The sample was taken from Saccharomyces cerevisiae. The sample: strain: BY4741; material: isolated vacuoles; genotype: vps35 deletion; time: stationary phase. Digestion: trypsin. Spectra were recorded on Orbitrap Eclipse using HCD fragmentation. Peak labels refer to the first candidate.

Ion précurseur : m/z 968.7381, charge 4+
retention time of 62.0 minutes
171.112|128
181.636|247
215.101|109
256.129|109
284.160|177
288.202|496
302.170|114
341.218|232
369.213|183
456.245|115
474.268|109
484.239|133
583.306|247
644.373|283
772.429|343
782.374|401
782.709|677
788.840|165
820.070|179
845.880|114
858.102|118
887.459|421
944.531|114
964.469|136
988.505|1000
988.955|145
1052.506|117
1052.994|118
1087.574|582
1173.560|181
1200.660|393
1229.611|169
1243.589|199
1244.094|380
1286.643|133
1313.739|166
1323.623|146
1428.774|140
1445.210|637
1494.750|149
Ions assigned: y2 (288.202), y4 (474.268), y6 (644.373), y7 (772.429), y8 (887.459), y9 (988.505), y10 (1087.574), y11 (1200.660), y12 (1313.739), y13 (1428.774), y26^2 (1445.210), y27^2 (1494.750), b2 (215.101), b6 (583.306), y23-H2O^2 (1286.643), a3 (284.160), prec-NH3^4 (964.469), GI internal (171.112), PTG internal (256.129), IST internal (302.170), PTGI internal (369.213), PTGIS internal (456.245)
Best hit: VDPTGISTIVPMASHVDQTEHDLDILVTDQGLADLR (high, 90%)
Mods: none | Formula: C166H271N45O59S | Theoretical neutral mass: 3870.9309 Da | Mass error: -2.0 ppm | Share of listed intensity explained: 62% | Backbone bonds with an ion: 14 of 35 | Source protein: Acetyl-CoA hydrolase (ACH1, P32316) | Residues: 419-454 | Protein's organism: Saccharomyces cerevisiae | Precursor neutral mass: 3870.923 Da | Order taken from the database: V1-D2, P3-I6, S7-I9, P11-L23, G31-L32, A33-D34, L35-R36